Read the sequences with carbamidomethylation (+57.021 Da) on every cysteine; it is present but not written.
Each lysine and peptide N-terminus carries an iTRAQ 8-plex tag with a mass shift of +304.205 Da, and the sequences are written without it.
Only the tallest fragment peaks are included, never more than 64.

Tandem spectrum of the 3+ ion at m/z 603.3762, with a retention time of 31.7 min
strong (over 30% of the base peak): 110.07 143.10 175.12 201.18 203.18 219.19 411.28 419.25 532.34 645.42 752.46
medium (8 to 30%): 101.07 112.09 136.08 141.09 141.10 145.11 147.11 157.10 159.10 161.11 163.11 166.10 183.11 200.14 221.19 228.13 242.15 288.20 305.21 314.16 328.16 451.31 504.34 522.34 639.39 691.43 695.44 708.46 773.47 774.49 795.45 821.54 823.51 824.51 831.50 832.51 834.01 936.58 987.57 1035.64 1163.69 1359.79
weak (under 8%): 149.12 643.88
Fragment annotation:
| m/z | ion |
|---|---|
| 175.12 | y1 |
| 708.46 | y3 |
| 821.54 | y4 |
| 411.28 | y4^2 |
| 936.58 | y5 |
| 1035.64 | y6 |
| 1163.69 | y7 |
| 695.44 | y9^2 |
| 419.25 | b1 |
| 532.34 | b2 |
| 645.42 | b3 |
| 773.47 | b4 |
| 987.57 | b6 |
| 691.43 | y3-NH3 |
| 504.34 | a2 |
| 200.14 | QV-CO internal |
| 228.13 | QV internal |
| 101.07 | imm Q |
| 305.21 | cleaved tag |
Best hit: NLLQVDLTKR
Reliability: firm, 99%
Calculated mass: 1807.1141 Da
Explained intensity: 45%
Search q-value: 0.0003
Precursor neutral mass: 1807.107 Da
Stretches of unproven order: T8-K9

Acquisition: Digestion enzyme: trypsin. MS/MS acquired on Q Exactive.